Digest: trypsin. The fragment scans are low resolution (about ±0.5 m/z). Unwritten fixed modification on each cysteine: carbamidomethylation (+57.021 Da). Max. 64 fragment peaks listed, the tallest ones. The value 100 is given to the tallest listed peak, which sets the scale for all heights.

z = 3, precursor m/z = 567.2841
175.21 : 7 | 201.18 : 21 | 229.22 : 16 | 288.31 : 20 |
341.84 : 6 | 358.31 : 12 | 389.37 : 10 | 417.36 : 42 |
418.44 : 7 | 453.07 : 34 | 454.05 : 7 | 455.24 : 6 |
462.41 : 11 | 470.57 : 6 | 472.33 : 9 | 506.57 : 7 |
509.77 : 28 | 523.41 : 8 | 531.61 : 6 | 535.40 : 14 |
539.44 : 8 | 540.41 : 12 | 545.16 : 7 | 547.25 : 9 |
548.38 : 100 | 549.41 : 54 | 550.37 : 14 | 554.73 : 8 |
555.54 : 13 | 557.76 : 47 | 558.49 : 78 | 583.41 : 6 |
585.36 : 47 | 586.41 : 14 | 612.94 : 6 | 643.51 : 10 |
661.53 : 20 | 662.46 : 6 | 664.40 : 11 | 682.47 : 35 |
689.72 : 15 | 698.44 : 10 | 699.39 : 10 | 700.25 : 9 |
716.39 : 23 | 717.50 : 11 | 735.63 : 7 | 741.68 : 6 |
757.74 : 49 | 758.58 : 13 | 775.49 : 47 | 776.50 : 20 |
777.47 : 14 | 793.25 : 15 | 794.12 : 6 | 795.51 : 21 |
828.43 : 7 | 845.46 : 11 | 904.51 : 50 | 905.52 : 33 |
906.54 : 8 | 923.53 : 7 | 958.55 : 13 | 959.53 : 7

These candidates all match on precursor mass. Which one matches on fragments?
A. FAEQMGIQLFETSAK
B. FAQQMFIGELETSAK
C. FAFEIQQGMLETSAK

A, i.e. FAEQMGIQLFETSAK. Count of matched b and y ions: 13 for A, 8 for B and 5 for C.

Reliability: near certain
Ion assignments: y(6) at 682.47; b(8)²⁺ at 453.07; b(2)-H2O or y(2)-NH3 at 201.18; y(7) at 795.51; y(3)-NH3 at 288.31; y(5) at 535.40; b(6) at 664.40; y(8)²⁺ at 462.41; b(12)²⁺ at 698.44; y(10)²⁺ at 547.25; y(8) at 923.53; b(10)²⁺ at 583.41; y(11)²⁺ at 612.94; y(6)²⁺ at 341.84; y(13)²⁺ at 741.68